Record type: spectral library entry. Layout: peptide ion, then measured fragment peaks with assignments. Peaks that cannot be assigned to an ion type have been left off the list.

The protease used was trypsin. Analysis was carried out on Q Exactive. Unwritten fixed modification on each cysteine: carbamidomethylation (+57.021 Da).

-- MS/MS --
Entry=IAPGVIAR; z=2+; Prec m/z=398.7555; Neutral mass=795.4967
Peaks
515.330/100.0 = y(5)
612.382/59.9 = y(6)
155.081/28.3 = internal PG
175.119/22.9 = y(1)
157.133/22.4 = a(2)
359.240/21.6 = y(3)
458.308/20.2 = y(4)
254.149/13.1 = internal PGV
185.128/10.7 = b(2)
306.695/6.0 = y(6)^2+
683.419/5.0 = y(7)
246.156/4.2 = y(2)
158.092/3.4 = y(1)-NH3
229.130/3.2 = y(2)-NH3
595.353/2.4 = y(6)-NH3
342.214/1.0 = y(7)^2+
Confidence: 99%